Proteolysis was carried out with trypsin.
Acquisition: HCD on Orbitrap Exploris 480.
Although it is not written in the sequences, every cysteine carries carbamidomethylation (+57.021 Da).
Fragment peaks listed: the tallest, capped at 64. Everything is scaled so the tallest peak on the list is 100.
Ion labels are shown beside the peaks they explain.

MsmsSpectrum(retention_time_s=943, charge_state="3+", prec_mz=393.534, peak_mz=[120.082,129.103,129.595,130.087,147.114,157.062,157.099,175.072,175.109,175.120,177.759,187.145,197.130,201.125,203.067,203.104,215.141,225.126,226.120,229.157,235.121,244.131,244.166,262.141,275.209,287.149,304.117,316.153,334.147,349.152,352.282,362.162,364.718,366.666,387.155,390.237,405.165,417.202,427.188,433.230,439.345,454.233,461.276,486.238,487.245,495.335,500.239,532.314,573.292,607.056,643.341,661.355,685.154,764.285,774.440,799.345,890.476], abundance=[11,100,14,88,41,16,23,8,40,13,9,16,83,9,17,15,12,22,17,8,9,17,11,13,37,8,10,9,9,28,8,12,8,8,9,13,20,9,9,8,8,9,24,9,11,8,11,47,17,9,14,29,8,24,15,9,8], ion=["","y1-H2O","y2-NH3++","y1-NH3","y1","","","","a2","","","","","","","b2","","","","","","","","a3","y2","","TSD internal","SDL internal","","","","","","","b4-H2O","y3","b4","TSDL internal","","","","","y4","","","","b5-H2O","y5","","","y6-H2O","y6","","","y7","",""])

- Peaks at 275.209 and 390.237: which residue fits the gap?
  The residue mass of aspartate (D) is 115.027, which matches the gap of 115.028.

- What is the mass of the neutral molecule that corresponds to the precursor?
  Mass (neutral) 1177.580 Da, computed as (m/z − 1.00728) × 3.

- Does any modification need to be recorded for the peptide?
  Modifications to report: none.

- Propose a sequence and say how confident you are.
  TTSDLEAADKK, firm, 99%